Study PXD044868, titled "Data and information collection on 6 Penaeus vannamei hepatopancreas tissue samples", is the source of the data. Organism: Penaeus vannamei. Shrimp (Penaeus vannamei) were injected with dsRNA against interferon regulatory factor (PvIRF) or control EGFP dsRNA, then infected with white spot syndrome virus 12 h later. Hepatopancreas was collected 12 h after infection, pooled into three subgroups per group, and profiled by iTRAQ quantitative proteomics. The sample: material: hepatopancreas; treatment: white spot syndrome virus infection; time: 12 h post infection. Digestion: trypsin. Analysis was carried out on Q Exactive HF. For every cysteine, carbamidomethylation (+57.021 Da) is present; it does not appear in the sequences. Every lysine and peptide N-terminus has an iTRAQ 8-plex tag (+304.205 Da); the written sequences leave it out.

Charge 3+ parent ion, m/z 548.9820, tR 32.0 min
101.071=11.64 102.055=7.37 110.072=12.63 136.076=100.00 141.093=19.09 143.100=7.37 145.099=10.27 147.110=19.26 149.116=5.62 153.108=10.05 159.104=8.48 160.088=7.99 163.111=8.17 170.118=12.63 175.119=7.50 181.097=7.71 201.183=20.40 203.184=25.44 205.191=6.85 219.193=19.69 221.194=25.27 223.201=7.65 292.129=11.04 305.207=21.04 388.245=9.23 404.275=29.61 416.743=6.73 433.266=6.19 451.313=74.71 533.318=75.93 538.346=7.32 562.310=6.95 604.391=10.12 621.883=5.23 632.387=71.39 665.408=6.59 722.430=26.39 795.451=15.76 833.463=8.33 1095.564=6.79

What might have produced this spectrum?
VEVYQGDVK
P(correct): 99%

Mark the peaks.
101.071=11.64 [imm Q] 102.055=7.37 [imm E] 110.072=12.63 [?] 136.076=100.00 [imm Y] 141.093=19.09 [?] 143.100=7.37 [?] 145.099=10.27 [?] 147.110=19.26 [?] 149.116=5.62 [?] 153.108=10.05 [?] 159.104=8.48 [?] 160.088=7.99 [?] 163.111=8.17 [?] 170.118=12.63 [?] 175.119=7.50 [?] 181.097=7.71 [?] 201.183=20.40 [?] 203.184=25.44 [?] 205.191=6.85 [?] 219.193=19.69 [?] 221.194=25.27 [?] 223.201=7.65 [?] 292.129=11.04 [internal YQ] 305.207=21.04 [?] 388.245=9.23 [?] 404.275=29.61 [b(1)] 416.743=6.73 [y(5)-H2O++] 433.266=6.19 [?] 451.313=74.71 [y(1)] 533.318=75.93 [b(2)] 538.346=7.32 [?] 562.310=6.95 [?] 604.391=10.12 [a(3)] 621.883=5.23 [?] 632.387=71.39 [b(3)] 665.408=6.59 [y(3)] 722.430=26.39 [y(4)] 795.451=15.76 [b(4)] 833.463=8.33 [y(5)-NH3] 1095.564=6.79 [b(7)]

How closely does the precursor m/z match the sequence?
Expected m/z 548.9854; deviation -6.2 ppm.

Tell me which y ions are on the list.
y1, y3 and y4.

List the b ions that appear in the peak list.
b1, b2, b3, b4 and b7.

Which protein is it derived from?
Alpha-amylase (Q26193), residues 65 to 73; number of other genes with the same peptide: 4.